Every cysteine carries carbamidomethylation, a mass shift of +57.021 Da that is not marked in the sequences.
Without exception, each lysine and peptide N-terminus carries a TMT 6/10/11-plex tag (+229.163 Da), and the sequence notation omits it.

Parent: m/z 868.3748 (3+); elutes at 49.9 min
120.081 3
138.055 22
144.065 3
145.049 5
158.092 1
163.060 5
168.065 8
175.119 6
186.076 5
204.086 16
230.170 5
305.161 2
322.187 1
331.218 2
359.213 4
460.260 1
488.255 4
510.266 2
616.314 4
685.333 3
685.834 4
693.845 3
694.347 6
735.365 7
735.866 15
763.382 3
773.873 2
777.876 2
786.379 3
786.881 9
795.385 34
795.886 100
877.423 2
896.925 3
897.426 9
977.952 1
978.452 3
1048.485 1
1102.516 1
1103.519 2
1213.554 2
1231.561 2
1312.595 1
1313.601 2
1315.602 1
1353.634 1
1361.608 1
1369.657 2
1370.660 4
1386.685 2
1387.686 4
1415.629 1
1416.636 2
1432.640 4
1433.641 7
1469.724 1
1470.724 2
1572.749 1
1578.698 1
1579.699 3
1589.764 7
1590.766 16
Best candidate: EEQFN[+1216.4229]STFR - 90%
Modified residues: an N-glycan of composition HexNAc2Hex5 on N5 | Chemical formula: C104[13C]4H168N17[15N]O55 | Precursor mass error: +0.7 ppm | Explained intensity: 41% | Backbone bonds with an ion: 7 of 8 | Protein match: Immunoglobulin heavy constant gamma 2 (IGHG2, P01859) | Species: Homo sapiens | Order not fixed by the main ion series: S6-T7
Peak labels: Y1++ at 795.385, HexNAc fragment at 138.055, HexNAc at 204.086, HexNAc-2H2O at 168.065, Y1 at 1589.764, y1 at 175.119, Y0++ M+1 at 694.347, HexNAc-H2O at 186.076, tag ion at 230.170, b2 at 488.255, Y0 M+1 at 1387.686, b3 at 616.314, b1 at 359.213, Y0++ at 693.845, immonium F at 120.081, Y2++ at 896.925, b4 at 763.382, HexNAc fragment at 144.065, Y0 at 1386.685, a1 at 331.218, y2-NH3 at 305.161, b5 at 877.423, y4 at 510.266, y1-NH3 at 158.092, y2 at 322.187, b7-NH3 at 1048.485, a2 at 460.260, Y3++ at 977.952

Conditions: The sample originates from Homo sapiens. Sample conditions: strain: HEK293; material: cell lysate; treatment: anti-myc co-immunoprecipitation (PMP22 bait); extract: anti-myc immunoprecipitate; method: TMT 6-plex, MudPIT LC-MS/MS. The protein sample was treated with trypsin for digestion. Method used for fragmentation: HCD.